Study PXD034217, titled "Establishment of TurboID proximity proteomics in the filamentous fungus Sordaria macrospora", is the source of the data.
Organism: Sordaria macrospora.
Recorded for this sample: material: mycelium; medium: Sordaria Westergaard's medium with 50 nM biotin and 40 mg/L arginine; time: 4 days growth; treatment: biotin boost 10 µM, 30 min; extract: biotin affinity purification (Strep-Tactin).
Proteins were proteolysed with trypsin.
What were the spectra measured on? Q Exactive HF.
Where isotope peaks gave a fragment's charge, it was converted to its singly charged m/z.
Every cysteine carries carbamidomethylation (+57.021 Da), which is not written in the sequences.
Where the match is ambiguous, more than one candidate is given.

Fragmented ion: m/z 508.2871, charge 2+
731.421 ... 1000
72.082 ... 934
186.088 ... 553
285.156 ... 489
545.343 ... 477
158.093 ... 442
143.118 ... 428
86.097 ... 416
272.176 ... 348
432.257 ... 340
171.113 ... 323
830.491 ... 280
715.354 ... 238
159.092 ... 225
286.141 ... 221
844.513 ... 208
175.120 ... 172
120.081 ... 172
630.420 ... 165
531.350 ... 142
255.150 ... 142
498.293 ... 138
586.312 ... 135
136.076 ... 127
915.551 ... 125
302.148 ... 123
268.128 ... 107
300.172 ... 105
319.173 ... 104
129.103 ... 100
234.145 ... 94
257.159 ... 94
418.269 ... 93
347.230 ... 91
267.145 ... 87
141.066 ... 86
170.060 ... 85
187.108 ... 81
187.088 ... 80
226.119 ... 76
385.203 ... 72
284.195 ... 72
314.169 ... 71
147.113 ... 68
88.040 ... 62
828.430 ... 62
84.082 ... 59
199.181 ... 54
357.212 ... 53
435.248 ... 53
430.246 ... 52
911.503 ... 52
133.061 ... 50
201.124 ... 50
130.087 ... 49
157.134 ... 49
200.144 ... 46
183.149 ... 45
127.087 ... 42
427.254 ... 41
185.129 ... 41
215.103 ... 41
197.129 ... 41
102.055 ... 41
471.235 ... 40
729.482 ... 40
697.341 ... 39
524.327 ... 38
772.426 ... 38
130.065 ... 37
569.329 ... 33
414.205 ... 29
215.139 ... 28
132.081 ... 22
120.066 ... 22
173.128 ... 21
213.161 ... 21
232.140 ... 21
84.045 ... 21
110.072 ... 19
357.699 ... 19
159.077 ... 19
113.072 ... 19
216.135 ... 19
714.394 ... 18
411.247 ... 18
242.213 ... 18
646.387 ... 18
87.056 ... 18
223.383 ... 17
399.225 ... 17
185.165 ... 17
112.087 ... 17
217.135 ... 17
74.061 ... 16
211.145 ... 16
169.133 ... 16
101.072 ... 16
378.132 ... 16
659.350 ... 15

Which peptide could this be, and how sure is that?
  NAVWIISGR - confident, 99%

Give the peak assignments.
72.082 (immonium V), 86.097 (immonium L/I), 87.056 (a1), 112.087 (immonium R-17), 143.118 (internal-AV-28), 158.093 (a2), 159.092 (immonium W), 171.113 (internal-AV), 173.128 (internal-IS-28), 175.120 (y1), 186.088 (b2), 201.124 (internal-IS), 232.140 (y2), 257.159 (a3), 267.145 (b3-18), 268.128 (b3-17), 272.176 (internal-WI-28), 285.156 (b3), 300.172 (internal-WI), 302.148 (y3-17), 319.173 (y3), 357.212 (y6-18^2), 357.699 (y6-17^2), 432.257 (y4), 471.235 (b4), 545.343 (y5), 714.394 (y6-17), 731.421 (y6), 830.491 (y7)